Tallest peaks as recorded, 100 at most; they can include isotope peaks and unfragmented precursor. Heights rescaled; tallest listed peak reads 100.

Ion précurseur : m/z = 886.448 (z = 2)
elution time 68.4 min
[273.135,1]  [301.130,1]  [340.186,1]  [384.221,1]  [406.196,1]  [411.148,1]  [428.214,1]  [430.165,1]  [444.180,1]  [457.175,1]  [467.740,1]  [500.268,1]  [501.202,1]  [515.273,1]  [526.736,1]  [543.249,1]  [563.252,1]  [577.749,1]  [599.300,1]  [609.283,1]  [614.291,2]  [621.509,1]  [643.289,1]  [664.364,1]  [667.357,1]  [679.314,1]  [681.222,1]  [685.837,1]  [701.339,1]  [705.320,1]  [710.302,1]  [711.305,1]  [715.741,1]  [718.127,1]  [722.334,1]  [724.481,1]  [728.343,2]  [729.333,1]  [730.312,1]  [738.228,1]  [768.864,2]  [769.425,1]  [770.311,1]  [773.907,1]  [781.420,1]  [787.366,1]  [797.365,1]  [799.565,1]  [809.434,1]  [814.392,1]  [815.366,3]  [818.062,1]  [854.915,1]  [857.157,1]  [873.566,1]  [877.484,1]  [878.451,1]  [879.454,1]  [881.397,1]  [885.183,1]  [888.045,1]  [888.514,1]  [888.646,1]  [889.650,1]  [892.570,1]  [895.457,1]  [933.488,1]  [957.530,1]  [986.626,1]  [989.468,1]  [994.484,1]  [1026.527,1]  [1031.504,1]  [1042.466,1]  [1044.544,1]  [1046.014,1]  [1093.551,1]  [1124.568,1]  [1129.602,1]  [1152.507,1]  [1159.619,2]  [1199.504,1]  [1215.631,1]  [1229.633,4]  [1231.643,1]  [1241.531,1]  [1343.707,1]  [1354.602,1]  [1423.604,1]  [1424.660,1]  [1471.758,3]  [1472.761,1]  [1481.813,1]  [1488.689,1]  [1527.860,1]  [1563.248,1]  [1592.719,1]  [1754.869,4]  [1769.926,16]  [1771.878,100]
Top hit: HYEIANSPEEAISLAK 0.90
Modifications: none; Calculated mass: 1770.8788 Da; Intensity explained: 66%; Backbone bonds with an ion: 8 of 15; Protein match: 14-3-3 protein sigma (SFN, P31947); Protein positions: 180-195; Neutral mass: 1770.881 Da; Specificity: one end was not made by the enzyme; Stretches of unproven order: H1-Y2, P8-A11, S13-K16
Fragment assignments: [(273.135, "a2"), (301.130, "b2"), (430.165, "b3"), (543.249, "b4"), (614.291, "b5"), (728.343, "b6"), (768.864, "b14-H2O++"), (787.366, "a7"), (797.365, "b7-H2O"), (815.366, "b7"), (957.530, "y9"), (1026.527, "y10-H2O"), (1044.544, "y10"), (1152.507, "b10-H2O"), (1229.633, "y12"), (1241.531, "b11"), (1354.602, "b12"), (1471.758, "y14"), (1472.761, "y14 M+1"), (1771.878, "prec")]

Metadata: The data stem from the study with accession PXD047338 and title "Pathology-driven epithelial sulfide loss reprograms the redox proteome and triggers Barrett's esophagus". The sample derives from Homo sapiens. Experimental condition: material: esophageal biopsy. The peptides result from digestion with trypsin. Tandem mass spectra were obtained on timsTOF Pro 2.